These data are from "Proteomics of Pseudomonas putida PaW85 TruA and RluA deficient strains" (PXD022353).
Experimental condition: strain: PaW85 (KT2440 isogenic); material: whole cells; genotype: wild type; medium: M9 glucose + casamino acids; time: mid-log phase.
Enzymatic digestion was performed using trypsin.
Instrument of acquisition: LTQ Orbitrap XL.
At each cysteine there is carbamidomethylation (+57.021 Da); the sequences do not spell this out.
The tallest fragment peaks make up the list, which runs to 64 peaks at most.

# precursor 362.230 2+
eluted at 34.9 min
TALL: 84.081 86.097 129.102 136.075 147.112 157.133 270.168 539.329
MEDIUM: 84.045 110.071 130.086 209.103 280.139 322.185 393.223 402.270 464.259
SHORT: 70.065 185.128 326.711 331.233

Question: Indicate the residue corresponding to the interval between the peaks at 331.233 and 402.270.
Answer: With a residue mass of 71.037, alanine (A) matches the gap of 71.037.

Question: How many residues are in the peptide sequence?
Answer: The peptide is 7 residues long.

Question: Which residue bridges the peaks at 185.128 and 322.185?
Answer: The match is histidine (H): gap 137.057, residue mass 137.059.

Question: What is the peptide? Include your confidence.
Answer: AIHAAIK, probability 0.99

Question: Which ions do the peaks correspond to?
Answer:
a2 157.133
imm L/I 86.097
y5^2 270.168
y1-H2O 129.102
y1 147.112
y5 539.329
imm K-NH3 84.081
y1-NH3 130.086
imm H 110.071
b4 393.223
y4 402.270
b5 464.259
internal-HAA 280.139
b3 322.185
internal-HA 209.103
y6^2 326.711
y3 331.233
b2 185.128

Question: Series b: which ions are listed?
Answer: b2, b3, b4 and b5.

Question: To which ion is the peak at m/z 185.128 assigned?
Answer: At m/z 185.128: b2, corresponding to the first 2 residues (AI), charge 1+.